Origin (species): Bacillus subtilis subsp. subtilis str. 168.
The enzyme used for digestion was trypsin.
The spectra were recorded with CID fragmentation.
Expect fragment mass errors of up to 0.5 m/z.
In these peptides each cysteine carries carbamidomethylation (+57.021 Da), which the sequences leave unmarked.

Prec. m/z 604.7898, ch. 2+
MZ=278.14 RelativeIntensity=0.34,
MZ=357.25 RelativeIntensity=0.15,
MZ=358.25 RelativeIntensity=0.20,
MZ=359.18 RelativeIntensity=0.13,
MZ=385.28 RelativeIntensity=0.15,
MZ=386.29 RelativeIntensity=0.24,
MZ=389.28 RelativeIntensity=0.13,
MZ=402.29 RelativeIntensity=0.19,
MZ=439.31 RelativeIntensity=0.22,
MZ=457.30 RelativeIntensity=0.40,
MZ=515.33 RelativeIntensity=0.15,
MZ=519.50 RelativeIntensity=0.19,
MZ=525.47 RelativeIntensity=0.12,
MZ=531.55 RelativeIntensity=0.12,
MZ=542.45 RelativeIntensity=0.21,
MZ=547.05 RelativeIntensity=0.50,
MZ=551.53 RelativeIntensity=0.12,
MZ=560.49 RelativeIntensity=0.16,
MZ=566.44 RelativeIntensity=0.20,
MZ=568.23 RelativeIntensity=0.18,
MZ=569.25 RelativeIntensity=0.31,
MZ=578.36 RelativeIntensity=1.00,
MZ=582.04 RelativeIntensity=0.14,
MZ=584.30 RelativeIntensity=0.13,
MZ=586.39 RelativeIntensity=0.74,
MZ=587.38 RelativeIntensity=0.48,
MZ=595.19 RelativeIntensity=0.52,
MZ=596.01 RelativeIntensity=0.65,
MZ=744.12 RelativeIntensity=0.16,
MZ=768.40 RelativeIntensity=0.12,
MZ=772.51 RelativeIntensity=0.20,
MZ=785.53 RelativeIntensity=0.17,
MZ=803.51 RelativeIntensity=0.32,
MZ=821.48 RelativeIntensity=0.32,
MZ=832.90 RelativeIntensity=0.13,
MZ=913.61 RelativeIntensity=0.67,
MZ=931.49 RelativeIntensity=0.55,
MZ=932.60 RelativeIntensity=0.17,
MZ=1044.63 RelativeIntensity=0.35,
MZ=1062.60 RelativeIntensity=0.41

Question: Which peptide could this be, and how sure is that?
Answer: EFEQRLQMQ, 95%

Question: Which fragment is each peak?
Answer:
  596.01 parent-H2O^2+
  931.49 b7
  1062.60 b8
  278.14 y2
  803.51 y6
  402.29 y6^2+ or b6^2+
  785.53 b6-H2O or y6-H2O
  389.28 y3-NH3